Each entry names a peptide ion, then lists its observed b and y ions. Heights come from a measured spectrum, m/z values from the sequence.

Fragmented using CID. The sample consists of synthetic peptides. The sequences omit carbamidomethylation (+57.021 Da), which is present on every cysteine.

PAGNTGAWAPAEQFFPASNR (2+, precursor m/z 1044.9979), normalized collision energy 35
	peak(340.1616, 3) b4
	peak(376.1939, 2) y3
	peak(441.2092, 1) b5
	peak(447.2310, 1) y4
	peak(498.2307, 1) b6
	peak(544.2838, 36) y5
	peak(569.2678, 2) b7
	peak(632.3094, 1) y11++
	peak(691.3522, 14) y6
	peak(755.3471, 5) b8
	peak(796.3862, 1) y14++
	peak(824.8970, 1) y15++
	peak(826.3842, 18) b9
	peak(838.4206, 8) y7
	peak(875.4208, 1) y16++
	peak(923.4370, 1) b10
	peak(932.4423, 1) y17++
	peak(960.9530, 3) y18++
	peak(966.4792, 11) y8
	peak(994.4741, 2) b11
	peak(996.4716, 1) y19++
	peak(1095.5217, 6) y9
	peak(1123.5167, 4) b12
	peak(1166.5588, 3) y10
	peak(1251.5753, 3) b13
	peak(1263.6117, 100) y11
	peak(1334.6488, 43) y12
	peak(1398.6437, 5) b14
	peak(1520.7281, 17) y13
	peak(1545.7122, 13) b15
	peak(1591.7653, 4) y14
	peak(1642.7649, 1) b16
	peak(1648.7866, 6) y15
	peak(1713.8020, 1) b17
	peak(1749.8344, 1) y16
	peak(1800.8340, 1) b18
	peak(1863.8773, 1) y17
	peak(1914.8770, 1) b19
	peak(1920.8987, 1) y18

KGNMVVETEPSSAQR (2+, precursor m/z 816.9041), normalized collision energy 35
	peak(300.1666, 1) b3
	peak(303.1775, 3) y2
	peak(374.2146, 2) y3
	peak(387.6907, 1) y7++
	peak(430.2207, 1) b8++
	peak(431.2071, 4) b4
	peak(438.2145, 1) y8++
	peak(461.2467, 2) y4
	peak(530.2755, 19) b5
	peak(543.2684, 1) b10++
	peak(548.2787, 2) y5
	peak(552.2700, 1) y10++
	peak(629.3439, 21) b6
	peak(630.3005, 6) b12++
	peak(645.3315, 97) y6
	peak(665.8190, 1) b13++
	peak(667.3245, 1) y12++
	peak(724.3459, 1) y13++
	peak(729.8483, 1) b14++
	peak(752.8566, 3) y14++
	peak(758.3865, 18) b7
	peak(774.3741, 24) y7
	peak(859.4342, 8) b8
	peak(875.4218, 52) y8
	peak(988.4768, 37) b9
	peak(1004.4644, 69) y9
	peak(1085.5295, 4) b10
	peak(1103.5327, 100) y10
	peak(1172.5616, 2) b11
	peak(1202.6012, 27) y11
	peak(1259.5936, 2) b12
	peak(1330.6307, 2) b13
	peak(1333.6416, 6) y12
	peak(1447.6846, 3) y13
	peak(1458.6893, 4) b14
	peak(1504.7061, 9) y14

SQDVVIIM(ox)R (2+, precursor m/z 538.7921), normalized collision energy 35
	peak(175.1190, 3) y1
	peak(216.0979, 26) b2
	peak(322.1544, 16) y2
	peak(324.1991, 1) y5++
	peak(331.1248, 25) b3
	peak(430.1932, 51) b4
	peak(431.2468, 4) y7++
	peak(435.2384, 40) y3
	peak(495.2761, 2) y8++
	peak(529.2617, 49) b5
	peak(548.3225, 64) y4
	peak(642.3457, 21) b6
	peak(647.3909, 100) y5
	peak(746.4593, 24) y6
	peak(755.4298, 9) b7
	peak(861.4863, 92) y7
	peak(902.4652, 7) b8